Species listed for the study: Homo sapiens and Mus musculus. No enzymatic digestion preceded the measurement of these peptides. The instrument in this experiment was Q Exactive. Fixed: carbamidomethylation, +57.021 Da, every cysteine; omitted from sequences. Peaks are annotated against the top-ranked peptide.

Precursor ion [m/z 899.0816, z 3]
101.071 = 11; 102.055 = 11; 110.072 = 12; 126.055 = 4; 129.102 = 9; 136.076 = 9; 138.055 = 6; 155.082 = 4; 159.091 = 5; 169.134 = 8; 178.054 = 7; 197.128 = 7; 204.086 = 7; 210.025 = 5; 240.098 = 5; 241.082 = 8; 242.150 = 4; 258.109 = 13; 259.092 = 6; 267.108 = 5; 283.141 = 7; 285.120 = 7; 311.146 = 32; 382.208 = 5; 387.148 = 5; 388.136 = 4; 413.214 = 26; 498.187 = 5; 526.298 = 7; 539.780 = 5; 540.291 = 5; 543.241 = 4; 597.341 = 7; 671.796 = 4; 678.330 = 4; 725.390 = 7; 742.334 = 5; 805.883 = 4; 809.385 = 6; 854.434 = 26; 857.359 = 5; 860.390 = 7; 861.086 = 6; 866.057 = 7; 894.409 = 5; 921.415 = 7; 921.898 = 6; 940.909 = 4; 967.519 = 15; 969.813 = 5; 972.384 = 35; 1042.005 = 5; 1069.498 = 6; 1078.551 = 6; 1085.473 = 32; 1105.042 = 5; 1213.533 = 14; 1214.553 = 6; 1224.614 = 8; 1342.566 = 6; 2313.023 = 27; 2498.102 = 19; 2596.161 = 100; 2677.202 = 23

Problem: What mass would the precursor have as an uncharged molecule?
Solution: (m/z − 1.00728) × 3 = 2694.223 Da.

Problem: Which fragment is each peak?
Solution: 2596.161 [y23] | 972.384 [b10] | 1085.473 [b11] | 854.434 [y7] | 413.214 [y3] | 967.519 [y8] | 1213.533 [b12] | 258.109 [int(QE)] | 110.072 [immonium H] | 101.071 [immonium Q] | 102.055 [immonium E] | 169.134 [a2] | 241.082 [int(EE-H2O)] | 1224.614 [y10] | 285.120 [y2] | 526.298 [y4] | 283.141 [int(PGQ)] | 197.128 [b2] | 725.390 [y6] | 597.341 [y5] | 866.057 [y23 3+] | 259.092 [int(EE)] | 1342.566 [b13] | 1078.551 [y9-NH3] | 267.108 [y2-H2O] | 857.359 [b9] | 539.780 [y9-NH3 2+] | 387.148 [int(QEE)] | 240.098 [int(QE-H2O)] | 742.334 [b8] | 382.208 [b4] | 155.082 [int(PG)] | 242.150 [int(LQ)] | 388.136 [int(EEE)] | 805.883 [y13 2+]

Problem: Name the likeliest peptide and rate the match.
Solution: VPGQGSSEDDLQEEEQIEQAIKEH [99%]